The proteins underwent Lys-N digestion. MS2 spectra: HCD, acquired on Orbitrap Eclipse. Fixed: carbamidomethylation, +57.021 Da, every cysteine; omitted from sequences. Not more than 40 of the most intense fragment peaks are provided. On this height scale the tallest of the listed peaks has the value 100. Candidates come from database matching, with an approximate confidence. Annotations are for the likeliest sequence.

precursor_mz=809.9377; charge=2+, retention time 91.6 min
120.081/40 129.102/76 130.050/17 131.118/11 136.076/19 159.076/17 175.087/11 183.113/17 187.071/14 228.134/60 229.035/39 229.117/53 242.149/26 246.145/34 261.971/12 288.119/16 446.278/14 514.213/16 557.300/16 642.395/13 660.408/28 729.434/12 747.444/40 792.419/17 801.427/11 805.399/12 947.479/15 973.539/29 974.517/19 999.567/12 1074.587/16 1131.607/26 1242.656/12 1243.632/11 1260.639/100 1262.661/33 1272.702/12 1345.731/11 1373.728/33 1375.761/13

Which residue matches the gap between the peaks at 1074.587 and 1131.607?
Gap: 57.020 | Match: glycine (G) | Residue mass: 57.021

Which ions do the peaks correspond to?
246.145 -> y2 +QV, 446.278 -> b4, 660.408 -> b6 +TI, 747.444 -> b7 +S, 973.539 -> b9 +PE, 1074.587 -> b10 +T, 1131.607 -> b11 +G, 1260.639 -> b12 +E, 1373.728 -> b13 +I, 228.134 -> y2-H2O, 229.117 -> y2-NH3, 642.395 -> b6-H2O, 729.434 -> b7-H2O, 557.300 -> b11-H2O++, 1242.656 -> b12-H2O, 1243.632 -> b12-NH3, 1345.731 -> a13, 801.427 -> parent-NH3++, 159.076 -> internal TG, 187.071 -> internal GE, 242.149 -> internal IQ, 288.119 -> internal ETG, 514.213 -> internal PETGE, 120.081 -> Imm-F

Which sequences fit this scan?
KGLFTISPETGEIQV
Est. probability: 99%
Could also be: none in contention

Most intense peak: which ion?
Ion: b12. m/z: 1260.639. Corresponds to the first 12 residues (KGLFTISPETGE), charge 1+.

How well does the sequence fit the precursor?
Compared with the calculated m/z (809.9380), the error amounts to -0.3 ppm.

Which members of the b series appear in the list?
b4, b6, b7, b9, b10, b11, b12 and b13.

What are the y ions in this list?
y2.